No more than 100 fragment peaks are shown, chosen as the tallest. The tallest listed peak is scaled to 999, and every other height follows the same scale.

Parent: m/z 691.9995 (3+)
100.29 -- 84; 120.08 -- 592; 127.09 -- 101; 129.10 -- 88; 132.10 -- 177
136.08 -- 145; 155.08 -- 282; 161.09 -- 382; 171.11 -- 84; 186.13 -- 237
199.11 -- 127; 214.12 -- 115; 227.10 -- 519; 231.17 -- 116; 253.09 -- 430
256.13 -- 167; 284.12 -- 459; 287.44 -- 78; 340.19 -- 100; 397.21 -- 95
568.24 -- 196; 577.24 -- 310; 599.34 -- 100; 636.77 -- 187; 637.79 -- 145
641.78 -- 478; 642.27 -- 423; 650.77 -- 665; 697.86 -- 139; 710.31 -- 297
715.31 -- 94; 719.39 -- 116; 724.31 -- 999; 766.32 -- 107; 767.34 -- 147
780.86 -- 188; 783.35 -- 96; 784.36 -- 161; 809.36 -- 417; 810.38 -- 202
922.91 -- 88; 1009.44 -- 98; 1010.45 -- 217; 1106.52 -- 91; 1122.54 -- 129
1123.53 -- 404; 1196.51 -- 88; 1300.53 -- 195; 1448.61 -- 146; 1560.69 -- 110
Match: DHPARDMQDSFFIGPEVL, probability 0.90
Modified residues: none; Calculated mass: 2072.9626 Da; Precursor error: +6.8 ppm; Matched intensity: 58%; Bond coverage: 8 of 17; Precursor neutral mass: 2072.977 Da; Termini: one end was not made by the enzyme; Order not fixed by the main ion series: D1-H2, P3-S10, P15-E16
Labelled peaks:
  120.08 F immonium
  127.09 int(GP-CO)
  132.10 y1+
  155.08 int(GP)
  171.11 int(IG)
  199.11 int(PE-CO)
  227.10 int(PE)
  231.17 y2+
  253.09 b2+
  284.12 int(GPE)
  397.21 int(IGPE)
  568.24 b10-H2O++
  577.24 b10++
  641.78 b11-H2O++
  650.77 b11++
  715.31 b12-H2O++
  724.31 b12++
  780.86 b13++
  809.36 b14++
  1300.53 b11+
  1560.69 b13+

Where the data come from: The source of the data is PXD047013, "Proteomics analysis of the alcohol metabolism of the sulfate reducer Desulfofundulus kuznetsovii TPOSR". Sample species: Desulfofundulus sp. TPOSR. Experimental condition: strain: TPOSR (DSM 110707); genome: GCF_011393055.1; material: cells; time: mid-exponential phase. Protein cleavage by trypsin. Precursors were fragmented using HCD; instrument: Orbitrap Exploris 480.